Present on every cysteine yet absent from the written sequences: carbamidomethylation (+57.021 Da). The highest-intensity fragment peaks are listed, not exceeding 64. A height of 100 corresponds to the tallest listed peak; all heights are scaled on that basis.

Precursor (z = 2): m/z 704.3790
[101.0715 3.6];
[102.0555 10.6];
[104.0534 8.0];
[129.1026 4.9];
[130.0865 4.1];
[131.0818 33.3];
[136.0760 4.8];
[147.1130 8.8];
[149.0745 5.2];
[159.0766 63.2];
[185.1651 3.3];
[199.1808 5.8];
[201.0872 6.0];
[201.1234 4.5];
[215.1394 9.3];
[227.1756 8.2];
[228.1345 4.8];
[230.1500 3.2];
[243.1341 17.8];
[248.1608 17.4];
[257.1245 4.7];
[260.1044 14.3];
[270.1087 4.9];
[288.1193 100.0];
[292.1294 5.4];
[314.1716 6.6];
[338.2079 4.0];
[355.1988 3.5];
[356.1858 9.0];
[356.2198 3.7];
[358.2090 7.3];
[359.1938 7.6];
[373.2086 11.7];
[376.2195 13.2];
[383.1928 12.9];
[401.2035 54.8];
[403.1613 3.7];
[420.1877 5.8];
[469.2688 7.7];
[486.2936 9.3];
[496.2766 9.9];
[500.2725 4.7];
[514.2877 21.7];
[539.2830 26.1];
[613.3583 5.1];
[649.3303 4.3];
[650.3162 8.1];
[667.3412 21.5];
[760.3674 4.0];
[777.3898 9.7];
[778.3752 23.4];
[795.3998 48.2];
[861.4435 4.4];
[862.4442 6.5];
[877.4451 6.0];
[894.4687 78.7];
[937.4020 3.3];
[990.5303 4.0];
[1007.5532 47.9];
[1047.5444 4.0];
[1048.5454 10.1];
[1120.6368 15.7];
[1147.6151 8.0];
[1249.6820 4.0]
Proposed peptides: {"SAELLVQQYQTK": "99%"}
Modified residues: none
Calculated monoisotopic mass: 1406.7405 Da
Error: +2.1 ppm
Explained intensity: 88%
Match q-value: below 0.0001
Protein: Inositol 2-dehydrogenase (iolG, A0A6L9JH77)
Position in protein: 38-49
Taxon: Photorhabdus laumondii
Measured neutral mass: 1406.743 Da
Order not shown by the fragments: S1-A2
Peak assignments: 101.07 is immonium Q, 102.06 is immonium E, 129.10 is y1-H2O, 130.09 is y1-NH3, 131.08 is a2, 136.08 is immonium Y, 147.11 is y1, 159.08 is b2, 199.18 is LL-CO internal, 201.09 is AE internal, 215.14 is EL-CO internal, 227.18 is LL internal, 228.13 is VQ internal, 230.15 is y2-H2O, 243.13 is EL internal, 248.16 is y2, 257.12 is QQ internal, 270.11 is b3-H2O, 288.12 is b3, 292.13 is QY internal, 314.17 is AEL internal, 338.21 is ELL-H2O internal, 356.22 is ELL internal, 358.21 is y3-H2O, 359.19 is y3-NH3, 373.21 is a4, 376.22 is y3, 383.19 is b4-H2O, 401.20 is b4, 420.19 is QQY internal, 486.29 is a5, 496.28 is b5-H2O, 514.29 is b5, 539.28 is y4, 613.36 is b6, 649.33 is y5-H2O, 650.32 is y5-NH3, 667.34 is y5, 777.39 is y6-H2O, 778.38 is y6-NH3, 795.40 is y6, 877.45 is y7-NH3, 894.47 is y7, 990.53 is y8-NH3, 1007.55 is y8, 1120.64 is y9, 1249.68 is y10

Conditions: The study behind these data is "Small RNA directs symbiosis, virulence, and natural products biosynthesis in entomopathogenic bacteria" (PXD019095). The sample was taken from Photorhabdus laumondii. Proteins were cut into peptides with trypsin. MS/MS acquired on Q Exactive.